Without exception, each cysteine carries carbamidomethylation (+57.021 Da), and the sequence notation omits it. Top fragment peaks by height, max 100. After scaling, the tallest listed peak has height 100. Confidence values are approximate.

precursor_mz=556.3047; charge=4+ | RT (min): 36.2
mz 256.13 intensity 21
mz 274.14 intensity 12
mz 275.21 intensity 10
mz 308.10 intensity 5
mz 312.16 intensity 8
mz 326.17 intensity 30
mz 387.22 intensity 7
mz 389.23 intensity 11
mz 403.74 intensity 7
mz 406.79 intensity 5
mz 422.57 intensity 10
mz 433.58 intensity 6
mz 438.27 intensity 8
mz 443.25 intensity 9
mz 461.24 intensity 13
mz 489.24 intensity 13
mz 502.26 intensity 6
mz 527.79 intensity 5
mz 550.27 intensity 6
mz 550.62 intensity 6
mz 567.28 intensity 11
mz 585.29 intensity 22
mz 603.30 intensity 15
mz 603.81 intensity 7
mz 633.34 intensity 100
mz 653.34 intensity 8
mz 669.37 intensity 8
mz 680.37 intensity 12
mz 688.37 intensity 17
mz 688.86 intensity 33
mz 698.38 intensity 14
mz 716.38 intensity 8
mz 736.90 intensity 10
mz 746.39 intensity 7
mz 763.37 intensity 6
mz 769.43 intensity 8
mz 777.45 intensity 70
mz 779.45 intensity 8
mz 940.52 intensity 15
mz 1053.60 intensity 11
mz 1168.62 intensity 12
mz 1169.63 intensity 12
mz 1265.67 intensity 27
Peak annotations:
275.21 y2 +KK
438.27 y3 +Y
777.45 y6 +PEL
389.23 y6 2+
940.52 y7 +Y
1053.60 y8 +L
1168.62 y9 +D
1265.67 y10 +P
633.34 y10 2+
422.57 y10 3+
274.14 b3 +SSV
387.22 b4 +L
502.26 b5 +D
603.30 b6 +T
716.38 b7 +I
688.37 y11-H2O 2+
688.86 y11-NH3 2+
256.13 b3-H2O
585.29 b6-H2O
698.38 b7-H2O
326.17 internal-PDL
489.24 internal-PDLY
1169.63 y9 M+1
Proposed sequence: SSVLDTILQPDLYPELYKK
Probability correct: 0.99
Runners-up: n/a
PTMs: none
Molecular formula: C103H164N22O32
Mass error: +0.7 ppm
Share of listed intensity explained: 76%
Bond coverage: 12 of 18
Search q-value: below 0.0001
Species: Myxococcus xanthus
Order taken from the database: S1-V3, L8-Q9, P14-L16

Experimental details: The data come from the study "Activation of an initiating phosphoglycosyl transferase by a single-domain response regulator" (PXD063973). Organism: Myxococcus xanthus DK 1622. Sample details: strain: DK1622 background; material: cells. Digestion was done with trypsin. These are HCD spectra acquired on Orbitrap Exploris 480.